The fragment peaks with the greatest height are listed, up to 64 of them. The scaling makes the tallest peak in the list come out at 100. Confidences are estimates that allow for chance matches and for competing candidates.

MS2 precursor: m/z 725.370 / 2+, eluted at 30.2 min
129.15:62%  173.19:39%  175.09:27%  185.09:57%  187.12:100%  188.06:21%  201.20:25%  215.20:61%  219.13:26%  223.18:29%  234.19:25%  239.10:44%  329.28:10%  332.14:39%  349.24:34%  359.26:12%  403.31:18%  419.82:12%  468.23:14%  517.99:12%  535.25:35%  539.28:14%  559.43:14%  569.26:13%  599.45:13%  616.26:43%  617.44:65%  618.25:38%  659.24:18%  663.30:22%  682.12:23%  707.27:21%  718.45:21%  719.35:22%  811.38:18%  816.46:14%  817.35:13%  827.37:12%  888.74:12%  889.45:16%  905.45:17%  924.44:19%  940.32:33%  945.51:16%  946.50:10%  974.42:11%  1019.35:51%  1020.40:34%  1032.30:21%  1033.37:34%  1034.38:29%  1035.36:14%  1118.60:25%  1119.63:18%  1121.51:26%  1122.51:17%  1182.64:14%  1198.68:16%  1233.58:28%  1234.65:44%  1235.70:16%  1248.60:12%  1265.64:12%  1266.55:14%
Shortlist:
#1 LAFVNNQQSVDSK	almost certain, 99%
Chemical formula: C62H100N18O22 | Matched intensity: 30% | Bonds covered: 9 of 12 | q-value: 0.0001 | Observed mass: 1448.725 Da
Explained peaks: [(129.15, "y1-H2O"), (185.09, "b2"), (234.19, "y2"), (332.14, "b3"), (349.24, "y3"), (403.31, "a4"), (535.25, "y5"), (659.24, "b6"), (663.30, "y6"), (905.45, "y8"), (1019.35, "y9"), (1020.40, "y9 M+1"), (1118.60, "y10"), (1119.63, "y10 M+1"), (1198.68, "b11-H2O"), (1248.60, "y11-NH3"), (1265.64, "y11")]

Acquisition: The sample is from Xenopus laevis. Sample conditions: material: egg extract; extract: biotinylated H3.3 N-terminal tail peptide pull-down, streptavidin beads. The digestion used trypsin. The spectra come from Orbitrap Fusion, and fragmentation was by HCD. MS2 resolution: low (0.5 m/z tolerance).